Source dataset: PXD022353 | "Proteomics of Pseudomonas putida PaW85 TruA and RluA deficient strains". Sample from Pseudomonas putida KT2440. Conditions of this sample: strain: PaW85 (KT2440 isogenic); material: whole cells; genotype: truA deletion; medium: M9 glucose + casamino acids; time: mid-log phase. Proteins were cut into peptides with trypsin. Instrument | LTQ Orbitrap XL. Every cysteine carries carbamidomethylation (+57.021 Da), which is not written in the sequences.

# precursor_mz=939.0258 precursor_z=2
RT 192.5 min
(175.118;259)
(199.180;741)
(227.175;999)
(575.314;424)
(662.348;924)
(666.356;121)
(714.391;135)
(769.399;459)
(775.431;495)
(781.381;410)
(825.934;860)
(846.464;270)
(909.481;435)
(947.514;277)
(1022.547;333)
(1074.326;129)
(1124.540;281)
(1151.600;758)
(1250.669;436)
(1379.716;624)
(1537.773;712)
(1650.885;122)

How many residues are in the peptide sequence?
17 amino acid residues.

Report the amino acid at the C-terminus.
That is arginine (R).

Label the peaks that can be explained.
175.118: y1 +R | 666.356: y6 | 781.381: y7 +D | 909.481: y8 +K | 1022.547: y9 +L | 1151.600: y10 +E | 1250.669: y11 +V | 1379.716: y12 +E | 1537.773: y14 +SA | 769.399: y14 2+ | 1650.885: y15 +I | 825.934: y15 2+ | 227.175: b2 +LI | 199.180: a2

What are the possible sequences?
LIISAEVELKDLYTGGR
Confidence in the match: 99%

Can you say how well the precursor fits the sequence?
m/z (calc) = 939.0226; error = +3.4 ppm.

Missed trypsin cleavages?
The missed-cleavage count is 1, with no cut after K10.

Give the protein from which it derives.
Cell division protein ZapE (zapE, Q88NA0), residues 321 to 337.

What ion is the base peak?
m/z 227.175 is due to b2, that is, the first 2 residues (LI), charge 1+.